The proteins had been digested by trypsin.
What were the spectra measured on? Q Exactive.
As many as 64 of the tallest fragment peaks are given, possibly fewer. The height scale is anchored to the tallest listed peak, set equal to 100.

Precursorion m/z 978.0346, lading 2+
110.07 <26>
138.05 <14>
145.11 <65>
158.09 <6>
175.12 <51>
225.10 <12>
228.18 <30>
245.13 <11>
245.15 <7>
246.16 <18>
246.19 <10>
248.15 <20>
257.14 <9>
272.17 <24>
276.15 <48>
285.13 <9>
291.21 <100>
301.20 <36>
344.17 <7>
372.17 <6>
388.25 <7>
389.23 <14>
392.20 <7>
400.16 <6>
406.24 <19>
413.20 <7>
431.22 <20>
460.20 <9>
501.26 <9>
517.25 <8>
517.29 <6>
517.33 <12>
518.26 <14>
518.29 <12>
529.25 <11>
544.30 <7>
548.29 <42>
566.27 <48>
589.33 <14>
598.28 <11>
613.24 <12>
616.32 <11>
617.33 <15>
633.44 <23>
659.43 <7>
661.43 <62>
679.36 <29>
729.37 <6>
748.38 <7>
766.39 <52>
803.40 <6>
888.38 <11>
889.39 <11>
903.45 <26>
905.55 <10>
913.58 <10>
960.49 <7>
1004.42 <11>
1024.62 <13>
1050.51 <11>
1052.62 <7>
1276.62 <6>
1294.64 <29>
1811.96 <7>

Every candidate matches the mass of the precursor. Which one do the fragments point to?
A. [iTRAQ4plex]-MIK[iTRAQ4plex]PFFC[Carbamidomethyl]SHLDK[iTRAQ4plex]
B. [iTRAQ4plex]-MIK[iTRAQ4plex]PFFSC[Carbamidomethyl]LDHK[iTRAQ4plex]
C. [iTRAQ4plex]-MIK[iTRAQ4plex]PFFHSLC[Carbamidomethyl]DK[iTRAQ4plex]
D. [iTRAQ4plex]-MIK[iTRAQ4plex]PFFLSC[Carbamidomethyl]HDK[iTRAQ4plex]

Select C ([iTRAQ4plex]-MIK[iTRAQ4plex]PFFHSLC[Carbamidomethyl]DK[iTRAQ4plex]). Matched b and y fragment ions: 10 for A, 9 for B, 13 for C and 10 for D.

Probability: 0.99
Annotation: 110.07 [imm(H)], 145.11 [tag ion], 225.10 [int. HS], 245.13 [int. PF], 248.15 [a1], 257.14 [int. FH-28], 276.15 [b1], 285.13 [int. FH], 291.21 [y1], 372.17 [int. FHS], 389.23 [b2], 392.20 [int. PFF], 406.24 [y2], 517.25 [y7-17^2], 517.33 [int. K[iTRAQ4plex]PF], 529.25 [int. PFFH], 566.27 [y3], 633.44 [a3], 661.43 [b3], 679.36 [y4], 729.37 [int. PFFHSL], 748.38 [y5-18], 766.39 [y5], 903.45 [y6], 905.55 [b5], 1024.62 [a6], 1050.51 [y7], 1052.62 [b6], 1276.62 [y9-18], 1294.64 [y9]